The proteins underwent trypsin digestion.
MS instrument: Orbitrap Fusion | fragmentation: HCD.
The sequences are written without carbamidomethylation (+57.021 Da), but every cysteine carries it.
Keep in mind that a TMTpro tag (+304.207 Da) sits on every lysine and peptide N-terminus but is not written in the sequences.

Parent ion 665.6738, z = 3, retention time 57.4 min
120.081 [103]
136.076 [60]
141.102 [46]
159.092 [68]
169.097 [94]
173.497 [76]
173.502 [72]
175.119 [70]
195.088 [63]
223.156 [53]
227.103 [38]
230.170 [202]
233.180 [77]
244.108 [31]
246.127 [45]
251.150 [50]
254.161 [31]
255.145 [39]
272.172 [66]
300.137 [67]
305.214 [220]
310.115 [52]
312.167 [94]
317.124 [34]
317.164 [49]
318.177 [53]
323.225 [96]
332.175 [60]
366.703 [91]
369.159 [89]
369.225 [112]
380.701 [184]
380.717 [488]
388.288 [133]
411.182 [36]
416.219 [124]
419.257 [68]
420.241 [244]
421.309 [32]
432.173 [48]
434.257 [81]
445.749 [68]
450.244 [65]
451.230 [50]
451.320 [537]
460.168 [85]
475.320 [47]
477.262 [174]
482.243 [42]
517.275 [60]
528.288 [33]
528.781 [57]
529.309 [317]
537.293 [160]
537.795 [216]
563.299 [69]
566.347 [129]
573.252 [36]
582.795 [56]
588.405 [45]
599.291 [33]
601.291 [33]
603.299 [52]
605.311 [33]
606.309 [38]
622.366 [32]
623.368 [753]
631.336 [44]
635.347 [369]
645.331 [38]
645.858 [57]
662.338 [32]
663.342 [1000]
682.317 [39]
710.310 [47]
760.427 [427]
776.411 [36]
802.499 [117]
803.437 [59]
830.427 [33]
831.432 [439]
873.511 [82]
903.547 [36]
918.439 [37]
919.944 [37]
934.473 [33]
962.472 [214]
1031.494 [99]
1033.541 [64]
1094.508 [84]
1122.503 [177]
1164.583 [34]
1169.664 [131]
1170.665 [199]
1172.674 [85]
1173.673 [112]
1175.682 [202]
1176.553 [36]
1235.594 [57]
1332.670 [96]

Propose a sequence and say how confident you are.
DGWPAMCIHGDK
Reliability: confident

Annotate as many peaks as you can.
141.102: internal PA-CO
159.092: Imm-W
169.097: internal PA
195.088: internal HG
223.156: internal IH-CO
244.108: internal GW
251.150: internal IH
300.137: internal PAM
305.214: cleaved tag
310.115: internal HGD
380.717: y4(2+)
411.182: internal CIH
420.241: b1
451.320: y1
460.168: internal PAMC
477.262: b2
517.275: y6(2+)
566.347: y2
573.252: internal PAMCI
582.795: y7(2+)
623.368: y3
635.347: a3
645.331: b3-H2O
663.342: b3
710.310: internal PAMCIH
760.427: y4
803.437: a5
831.432: b5
873.511: y5
934.473: a6
962.472: b6
1033.541: y6
1094.508: a7
1122.503: b7
1164.583: y7
1235.594: b8
1332.670: y9

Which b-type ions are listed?
b1, b2, b3, b5, b6, b7 and b8.

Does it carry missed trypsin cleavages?
No missed sites.

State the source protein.
RNA helicase (Ddx17, A6HSS3), residues 362 to 373.

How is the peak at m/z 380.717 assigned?
Ion: y4(2+). m/z: 380.717. Corresponds to the last 4 residues (HGDK), charge 2+.